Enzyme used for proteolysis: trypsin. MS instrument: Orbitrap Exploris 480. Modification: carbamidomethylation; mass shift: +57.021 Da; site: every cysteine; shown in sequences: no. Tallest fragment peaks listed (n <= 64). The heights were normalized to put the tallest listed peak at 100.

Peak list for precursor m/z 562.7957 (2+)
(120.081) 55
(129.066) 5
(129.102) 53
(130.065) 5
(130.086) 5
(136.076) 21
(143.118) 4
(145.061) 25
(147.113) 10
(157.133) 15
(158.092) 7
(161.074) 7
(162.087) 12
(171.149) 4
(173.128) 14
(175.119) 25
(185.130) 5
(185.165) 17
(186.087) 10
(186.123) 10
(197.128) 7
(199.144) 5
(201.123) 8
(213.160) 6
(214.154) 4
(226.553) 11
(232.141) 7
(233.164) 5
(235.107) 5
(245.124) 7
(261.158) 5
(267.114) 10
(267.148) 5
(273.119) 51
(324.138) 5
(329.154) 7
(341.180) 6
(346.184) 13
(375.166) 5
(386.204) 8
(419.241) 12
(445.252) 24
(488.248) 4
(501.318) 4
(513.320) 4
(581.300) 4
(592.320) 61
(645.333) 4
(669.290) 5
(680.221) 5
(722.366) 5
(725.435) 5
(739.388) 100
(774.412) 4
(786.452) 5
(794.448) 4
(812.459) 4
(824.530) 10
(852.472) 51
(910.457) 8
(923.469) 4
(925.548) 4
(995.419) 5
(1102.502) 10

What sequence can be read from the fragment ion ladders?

Precursor: m/z 562.7957; charge: 2+; neutral mass: 1123.577 Da.

Beginning at water plus a proton (19.018), read the y ions from the C-terminus:
y1 175.119: +156.101 = R
y2 232.141: +57.022 = G
y3 346.184: +114.043 = N
y4 445.252: +99.068 = V
y5 592.320: +147.068 = F
y6 739.388: +147.068 = F
y7 852.472: +113.084 = L/I
Step from the last y ion to MH+: 272.11 = a gap, not read here

b series read N-terminus first; origin at a proton (1.007):
b2 145.061: +144.054 = tentatively G + S, order unknown
b3 273.119: +128.058 = Q
b4 386.204: +113.085 = L/I

So far the sequence reads <gap 144.054>QLFFVNGR, with masses in place of the unread parts. L = Leu or Ile.

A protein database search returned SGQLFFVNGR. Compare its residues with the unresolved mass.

SG weighs 144.053, for the gap of 144.054.
Peptide mass: 1123.577 Da (calculated).

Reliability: 99%
Labelled peaks: immonium F at 120.081 | b2 at 145.061 | y1-NH3 at 158.092 | y1 at 175.119 | internal GQ at 186.087 | y2 at 232.141 | internal LF-CO at 233.164 | a3 at 245.124 | internal LF at 261.158 | b3 at 273.119 | y3-NH3 at 329.154 | y3 at 346.184 | b4 at 386.204 | y4 at 445.252 | y5 at 592.320 | y6-NH3 at 722.366 | y6 at 739.388 | y7 at 852.472